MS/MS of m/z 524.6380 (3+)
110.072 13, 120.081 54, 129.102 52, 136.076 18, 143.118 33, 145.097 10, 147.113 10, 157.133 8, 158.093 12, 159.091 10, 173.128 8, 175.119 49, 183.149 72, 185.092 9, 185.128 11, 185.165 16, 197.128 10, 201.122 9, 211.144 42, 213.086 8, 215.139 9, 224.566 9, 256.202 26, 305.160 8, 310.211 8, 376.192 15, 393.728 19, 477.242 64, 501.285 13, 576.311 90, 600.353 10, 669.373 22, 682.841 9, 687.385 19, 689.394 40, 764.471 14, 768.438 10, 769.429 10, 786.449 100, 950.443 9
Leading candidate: KLMGAVSVPLVTSNR, probability 0.99
Modifications: none
Elemental formula: C68H122N20O20S
Calculated mass: 1570.8865 Da
Source protein: NADPH-dependent 2,4-dienoyl-CoA reductase (OGH68_19155, A0ABY6I8Q9)
Residues: 287-301
Measured neutral mass: 1570.892 Da
Peak assignments:
m/z 175.119: y1+
m/z 376.192: y3+
m/z 477.242: y4+
m/z 576.311: y5+
m/z 689.394: y6+
m/z 501.285: b5+
m/z 600.353: b6+
m/z 687.385: b7+
m/z 786.449: b8+
m/z 393.728: b8++
m/z 158.093: y1-NH3+
m/z 669.373: b7-H2O+
m/z 768.438: b8-H2O+
m/z 769.429: b8-NH3+
m/z 173.128: internal-VT-CO
m/z 183.149: internal-PL-CO
m/z 197.128: internal-VP
m/z 201.122: internal-VT
m/z 211.144: internal-PL
m/z 310.211: internal-VPL

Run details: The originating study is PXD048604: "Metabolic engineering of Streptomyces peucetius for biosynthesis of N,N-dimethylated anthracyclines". The material is from Streptomyces peucetius subsp. caesius. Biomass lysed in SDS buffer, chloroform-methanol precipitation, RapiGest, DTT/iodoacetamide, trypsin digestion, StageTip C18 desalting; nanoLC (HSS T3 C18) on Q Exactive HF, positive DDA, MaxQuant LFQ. Proteolysis was carried out with trypsin. Instrument: Q Exactive HF; fragmentation: HCD.